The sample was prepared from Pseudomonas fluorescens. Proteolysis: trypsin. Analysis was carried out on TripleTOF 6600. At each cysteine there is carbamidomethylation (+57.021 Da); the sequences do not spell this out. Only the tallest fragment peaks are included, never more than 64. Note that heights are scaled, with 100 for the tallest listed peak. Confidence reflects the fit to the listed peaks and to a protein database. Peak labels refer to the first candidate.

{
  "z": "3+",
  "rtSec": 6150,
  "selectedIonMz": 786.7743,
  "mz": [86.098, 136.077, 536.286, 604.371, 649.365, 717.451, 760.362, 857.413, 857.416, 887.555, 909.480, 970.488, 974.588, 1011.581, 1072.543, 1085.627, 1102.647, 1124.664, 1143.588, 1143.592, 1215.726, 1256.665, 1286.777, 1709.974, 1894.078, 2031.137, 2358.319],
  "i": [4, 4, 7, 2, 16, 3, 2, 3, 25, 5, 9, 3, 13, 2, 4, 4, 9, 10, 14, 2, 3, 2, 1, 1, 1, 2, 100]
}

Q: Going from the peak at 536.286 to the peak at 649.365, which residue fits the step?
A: A residue mass of 113.084, that of leucine or isoleucine (L/I), matches the observed gap of 113.079.

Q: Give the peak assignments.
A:
- y5, 604.371
- y6, 717.451
- y8, 887.555
- y9, 974.588
- y10, 1102.647
- y11, 1215.726
- y12, 1286.777
- y15, 1709.974
- y17, 1894.078
- y18, 2031.137
- b5, 536.286
- b6, 649.365
- b8, 909.480
- b9, 1072.543
- b10, 1143.588
- b11, 1256.665
- y10-17, 1085.627
- parent, 2358.319
- Imm-L/I, 86.098
- Imm-Y, 136.077

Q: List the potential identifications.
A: DLVHAIPYYAIQSGLLTVEKK
Reliability: very strong

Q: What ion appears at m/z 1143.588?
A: m/z 1143.588, ion b10, the first 10 residues (DLVHAIPYYA), charge 1+.

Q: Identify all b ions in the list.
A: b5, b6, b8, b9, b10 and b11.

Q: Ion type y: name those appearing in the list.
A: y5, y6, y8, y9, y10, y11, y12, y15, y17 and y18.